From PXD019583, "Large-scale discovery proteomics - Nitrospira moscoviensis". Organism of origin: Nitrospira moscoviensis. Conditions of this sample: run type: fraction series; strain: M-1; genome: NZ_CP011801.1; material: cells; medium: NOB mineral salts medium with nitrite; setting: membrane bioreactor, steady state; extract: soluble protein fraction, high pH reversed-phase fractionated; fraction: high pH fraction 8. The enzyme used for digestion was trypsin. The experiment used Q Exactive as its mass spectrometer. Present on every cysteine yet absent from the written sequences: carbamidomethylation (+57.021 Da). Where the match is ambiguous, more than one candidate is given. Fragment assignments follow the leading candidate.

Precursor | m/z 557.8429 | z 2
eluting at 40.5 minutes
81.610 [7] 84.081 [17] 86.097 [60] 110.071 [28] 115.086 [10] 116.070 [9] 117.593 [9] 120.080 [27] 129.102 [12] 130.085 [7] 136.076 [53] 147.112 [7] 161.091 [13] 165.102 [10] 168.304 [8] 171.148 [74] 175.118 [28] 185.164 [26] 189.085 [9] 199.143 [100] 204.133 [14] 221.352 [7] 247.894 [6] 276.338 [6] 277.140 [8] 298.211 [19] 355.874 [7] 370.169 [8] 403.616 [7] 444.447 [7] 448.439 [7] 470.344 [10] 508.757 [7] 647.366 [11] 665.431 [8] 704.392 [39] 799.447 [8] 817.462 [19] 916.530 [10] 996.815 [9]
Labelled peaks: 147.112 is y1 | 204.133 is y2 | 647.366 is y7 | 704.392 is y8 | 817.462 is y9 | 916.530 is y10 | 199.143 is b2 | 298.211 is b3 | 129.102 is y1-H2O | 130.085 is y1-NH3 | 171.148 is a2 | 84.081 is K-NH3 immonium | 86.097 is L/I immonium
Ranked matches:
1. VVVIGATGTIGK: 99%
Molecular formula: C50H91N13O15 | Calculated monoisotopic mass: 1113.6758 Da | Precursor error: -4.0 ppm | Explained intensity: 53% | Bonds covered: 6 of 11 | Organism: Nitrospira moscoviensis | Precursor neutral mass: 1113.671 Da